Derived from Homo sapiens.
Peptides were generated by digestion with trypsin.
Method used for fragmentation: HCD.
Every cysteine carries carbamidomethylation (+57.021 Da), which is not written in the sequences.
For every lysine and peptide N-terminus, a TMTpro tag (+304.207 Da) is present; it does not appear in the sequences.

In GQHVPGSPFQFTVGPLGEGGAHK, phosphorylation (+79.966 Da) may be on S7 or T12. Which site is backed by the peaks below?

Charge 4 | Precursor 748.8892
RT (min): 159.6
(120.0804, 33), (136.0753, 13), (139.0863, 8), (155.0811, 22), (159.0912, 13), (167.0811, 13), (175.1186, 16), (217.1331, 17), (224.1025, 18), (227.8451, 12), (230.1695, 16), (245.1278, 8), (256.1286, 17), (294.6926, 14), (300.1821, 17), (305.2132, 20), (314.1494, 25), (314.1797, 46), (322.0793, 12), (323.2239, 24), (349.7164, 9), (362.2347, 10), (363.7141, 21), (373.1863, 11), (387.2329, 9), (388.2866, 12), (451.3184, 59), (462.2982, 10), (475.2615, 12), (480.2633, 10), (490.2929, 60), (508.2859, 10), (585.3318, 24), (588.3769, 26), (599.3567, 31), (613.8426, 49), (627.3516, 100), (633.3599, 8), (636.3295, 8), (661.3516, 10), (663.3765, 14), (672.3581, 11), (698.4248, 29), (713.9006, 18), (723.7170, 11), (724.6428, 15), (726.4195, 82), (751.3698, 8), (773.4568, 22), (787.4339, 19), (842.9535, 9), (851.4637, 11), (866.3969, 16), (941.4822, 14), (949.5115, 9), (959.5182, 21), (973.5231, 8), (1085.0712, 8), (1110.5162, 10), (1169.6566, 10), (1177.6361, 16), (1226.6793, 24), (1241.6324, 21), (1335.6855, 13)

A fit to y(12) 2+ at 713.9006, y(13) 2+ at 787.4339 and y(14) 2+ at 851.4637 is obtained with S7 and not with T12. Modified at S7: GQHVPGS[+79.9663]PFQFTVGPLGEGGAHK.

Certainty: 99%
Marked peaks: imm F at 120.08, internal-PG at 155.08, internal-PF-CO at 217.13, internal-PF at 245.13, y(2) 2+ at 294.69, tag ion at 305.21, b(3) 2+ at 314.18, internal-PGS[+79.9663] at 322.08, b(1) at 362.23, b(4) 2+ at 363.71, internal-PFQ at 373.19, y(5) 2+ at 387.23, y(1) at 451.32, a(2) at 462.30, b(7)-H3PO4 2+ at 475.26, y(7) 2+ at 480.26, b(2) at 490.29, y(9) 2+ at 585.33, y(2) at 588.38, a(3) at 599.36, y(10) 2+ at 613.84, b(3) at 627.35, b(10)-H3PO4 2+ at 661.35, y(11) 2+ at 663.38, y(4)-H2O at 698.42, y(12) 2+ at 713.90, b(4) at 726.42, y(5) at 773.46, y(13) 2+ at 787.43, y(14)-NH3 2+ at 842.95, y(14) 2+ at 851.46, b(7)-H3PO4 at 949.51, y(7) at 959.52, y(16) 2+ at 973.52, y(19)-H3PO4 2+ at 1085.07, y(9) at 1169.66, y(10) at 1226.68